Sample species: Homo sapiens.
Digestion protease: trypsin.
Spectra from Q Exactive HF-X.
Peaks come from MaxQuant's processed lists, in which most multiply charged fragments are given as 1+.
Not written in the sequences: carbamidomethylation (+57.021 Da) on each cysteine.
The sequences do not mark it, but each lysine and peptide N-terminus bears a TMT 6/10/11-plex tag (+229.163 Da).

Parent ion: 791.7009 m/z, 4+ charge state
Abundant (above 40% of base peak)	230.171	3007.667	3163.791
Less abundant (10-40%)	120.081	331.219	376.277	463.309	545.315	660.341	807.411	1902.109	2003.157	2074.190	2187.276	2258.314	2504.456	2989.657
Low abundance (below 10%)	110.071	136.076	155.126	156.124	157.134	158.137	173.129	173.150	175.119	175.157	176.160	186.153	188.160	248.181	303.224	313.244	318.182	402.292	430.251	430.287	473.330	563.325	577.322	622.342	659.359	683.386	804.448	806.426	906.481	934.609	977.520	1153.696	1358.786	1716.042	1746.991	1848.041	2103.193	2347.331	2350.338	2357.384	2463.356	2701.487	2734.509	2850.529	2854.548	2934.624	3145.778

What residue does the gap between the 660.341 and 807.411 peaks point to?
Measured gap 147.070 versus residue mass 147.068: a match to phenylalanine (F).

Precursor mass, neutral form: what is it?
3162.774 Da; that is (m/z − 1.00728) times 4.

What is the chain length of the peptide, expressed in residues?
Number of residues: 21.

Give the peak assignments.
| m/z | ion |
|---|---|
| 376.277 | y(1) |
| 463.309 | y(2) |
| 934.609 | y(4) |
| 1358.786 | y(8) |
| 1716.042 | y(9) |
| 1902.109 | y(11) |
| 2003.157 | y(12) |
| 2074.190 | y(13) |
| 2187.276 | y(14) |
| 2258.314 | y(15) |
| 2357.384 | y(16) |
| 2504.456 | y(17) |
| 2734.509 | y(19) |
| 331.219 | b(1) |
| 430.287 | b(2) |
| 545.315 | b(3) |
| 660.341 | b(4) |
| 807.411 | b(5) |
| 906.481 | b(6) |
| 977.520 | b(7) |
| 2701.487 | b(19) |
| 303.224 | a(1) |
| 402.292 | a(2) |
| 3163.791 | p |
| 318.182 | FVA internal |
| 120.081 | imm(F) |
| 136.076 | imm(Y) |
| 230.171 | cleaved tag |

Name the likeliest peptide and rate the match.
1. TVDN[Deamidated]FVALATGEKGFGYKNSK | almost certain

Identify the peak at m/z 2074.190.
m/z: 2074.190 | Ion: y(13) | Description: the last 13 residues (ATGEKGFGYKNSK), charge 1+

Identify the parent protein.
Peptidyl-prolyl cis-trans isomerase B (PPIB, P23284), residues 72 to 92.

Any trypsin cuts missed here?
2 (after K13 and K18).